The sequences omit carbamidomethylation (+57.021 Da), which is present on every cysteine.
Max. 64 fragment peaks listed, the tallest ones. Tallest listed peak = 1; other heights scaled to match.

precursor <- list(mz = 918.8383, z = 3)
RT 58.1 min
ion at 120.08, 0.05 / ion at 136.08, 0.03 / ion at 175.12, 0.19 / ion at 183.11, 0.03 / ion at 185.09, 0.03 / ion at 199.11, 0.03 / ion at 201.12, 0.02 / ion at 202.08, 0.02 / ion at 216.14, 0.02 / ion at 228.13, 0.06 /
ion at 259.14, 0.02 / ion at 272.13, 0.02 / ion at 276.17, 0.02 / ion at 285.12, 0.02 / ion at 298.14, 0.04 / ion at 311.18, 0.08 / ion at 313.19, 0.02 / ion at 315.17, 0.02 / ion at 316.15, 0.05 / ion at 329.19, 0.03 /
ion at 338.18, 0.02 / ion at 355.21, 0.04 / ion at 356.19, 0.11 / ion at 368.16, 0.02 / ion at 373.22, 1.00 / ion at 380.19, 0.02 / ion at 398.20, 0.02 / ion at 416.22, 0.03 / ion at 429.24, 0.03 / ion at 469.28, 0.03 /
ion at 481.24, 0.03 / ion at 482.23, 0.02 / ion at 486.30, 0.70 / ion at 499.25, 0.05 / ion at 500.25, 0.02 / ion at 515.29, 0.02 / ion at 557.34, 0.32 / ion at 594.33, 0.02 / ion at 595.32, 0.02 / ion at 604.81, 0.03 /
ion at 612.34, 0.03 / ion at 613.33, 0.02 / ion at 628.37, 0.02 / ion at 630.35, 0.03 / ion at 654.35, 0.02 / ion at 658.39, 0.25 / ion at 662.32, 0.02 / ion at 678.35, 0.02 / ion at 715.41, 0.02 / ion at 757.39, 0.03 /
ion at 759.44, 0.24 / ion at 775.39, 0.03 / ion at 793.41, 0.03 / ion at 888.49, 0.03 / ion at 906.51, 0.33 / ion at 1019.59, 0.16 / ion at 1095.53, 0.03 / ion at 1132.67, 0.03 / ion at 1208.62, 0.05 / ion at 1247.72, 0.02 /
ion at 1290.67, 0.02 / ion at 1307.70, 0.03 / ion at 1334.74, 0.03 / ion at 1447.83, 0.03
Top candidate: INSTTLYSTNLVISDILFTTALPTR (prob. 99%)
PTMs: none | Elemental formula: C124H204N30O40 | Monoisotopic mass: 2753.4851 Da | Error: +2.9 ppm | Cleavages seen: 18 of 24 | Species: Homo sapiens | Neutral mass: 2753.493 Da | Residues the ladder does not order: I1-N2, T5-L6, S8-N10, V12-I13, S14-D15
Labelled peaks:
imm. F: 120.08
imm. Y: 136.08
y1: 175.12
IS-H2O internal: 183.11
PT internal: 199.11
IS internal: 201.12
NS internal: 202.08
b2: 228.13
y2-NH3: 259.14
y2: 276.17
b3-NH3: 298.14
b3: 315.17
ISD internal: 316.15
y3-H2O: 355.21
y3-NH3: 356.19
y3: 373.22
b4-H2O: 398.20
b4: 416.22
ISDI internal: 429.24
y4-NH3: 469.28
y4: 486.30
b5-H2O: 499.25
y5: 557.34
b6-H2O: 612.34
b6: 630.35
y6: 658.39
y13-H2O++: 715.41
y7: 759.44
b7-H2O: 775.39
b7: 793.41
y8-H2O: 888.49
y8: 906.51
y9: 1019.59
b10: 1095.53
y10: 1132.67
b11: 1208.62
b12-NH3: 1290.67
y12: 1334.74

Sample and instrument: This sample is of Homo sapiens origin. Proteolysis: trypsin. Fragmentation = HCD.